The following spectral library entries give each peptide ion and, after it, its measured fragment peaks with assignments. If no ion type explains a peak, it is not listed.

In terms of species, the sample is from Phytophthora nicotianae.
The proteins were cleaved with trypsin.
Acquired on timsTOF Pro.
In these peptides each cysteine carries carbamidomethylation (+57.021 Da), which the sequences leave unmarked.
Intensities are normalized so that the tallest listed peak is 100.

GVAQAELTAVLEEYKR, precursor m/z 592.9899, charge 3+
(517.282 5) (y13³⁺)
(667.359 6) (y11-NH3²⁺)
(724.365 28) (y5)
(766.413 5) (y13-H2O²⁺)
(837.448 17) (y6)
(936.525 10) (y7)
(1007.553 35) (y8)
(1108.603 26) (y9)
(1350.743 29) (y11)
(1421.774 100) (y12)
(1531.824 10) (y13-H2O)
(1532.802 22) (y13-NH3)
(1549.824 59) (y13)
(1620.864 85) (y14)
Estimated confidence: 99%

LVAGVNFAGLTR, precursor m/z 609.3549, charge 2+
(440.289 3) (b5)
(446.272 6) (y4)
(517.308 7) (y5)
(600.354 2) (precursor-H2O²⁺)
(761.387 4) (y7-NH3)
(778.422 51) (y7)
(877.489 9) (y8)
(934.515 39) (y9)
(1005.549 100) (y10)
(1104.619 4) (y11)
(1217.706 17) (precursor)
Estimated confidence: 99%

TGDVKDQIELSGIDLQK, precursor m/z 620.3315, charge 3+
(372.679 4) (b7²⁺)
(373.174 8) (b4)
(388.256 4) (y3)
(503.286 14) (y4)
(550.295 5) (b10²⁺)
(616.366 11) (y5)
(673.392 48) (y6)
(726.345 4) (b7-H2O)
(742.408 5) (y7-H2O)
(743.915 4) (y13²⁺)
(744.356 62) (b7)
(760.424 100) (y7)
(839.431 8) (b8-H2O)
(857.440 44) (b8)
(873.507 63) (y8)
(879.468 10) (y16²⁺)
(969.460 6) (b9-NH3)
(984.539 6) (y9-H2O)
(986.483 69) (b9)
(1002.554 23) (y9)
(1099.572 7) (b10)
(1186.604 6) (b11)
(1585.888 9) (y14)
(1700.920 20) (y15)
Estimated confidence: 99%

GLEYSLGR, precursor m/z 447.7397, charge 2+
(232.142 1) (y2)
(300.153 1) (b3)
(345.228 5) (y3)
(380.145 1) (internal EYS)
(415.232 1) (y4-NH3)
(432.260 24) (y4)
(578.300 2) (y5-NH3)
(595.324 77) (y5)
(706.354 17) (y6-H2O)
(724.364 100) (y6)
Estimated confidence: 99%

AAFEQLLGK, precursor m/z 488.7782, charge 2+
(317.221 3) (y3)
(430.306 6) (y4)
(518.267 7) (internal FEQL)
(541.338 3) (y5-NH3)
(558.366 28) (y5)
(660.343 5) (b6)
(669.394 11) (y6-H2O)
(687.407 56) (y6)
(816.468 3) (y7-H2O)
(834.475 100) (y7)
(905.515 23) (y8)
Estimated confidence: 99%

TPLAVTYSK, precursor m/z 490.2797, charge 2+
(272.161 2) (internal AVT)
(294.187 2) (b3-H2O)
(312.191 5) (b3)
(381.252 3) (internal PLAV)
(383.232 3) (b4)
(397.212 9) (y3)
(464.284 3) (b5-H2O)
(498.261 20) (y4)
(565.337 8) (b6-H2O)
(579.319 4) (y5-H2O)
(583.349 3) (b6)
(597.327 35) (y5)
(650.353 6) (y6-H2O)
(668.364 92) (y6)
(763.434 4) (y7-H2O)
(781.449 99) (y7)
(878.500 100) (y8)
(979.553 31) (precursor)
Estimated confidence: 99%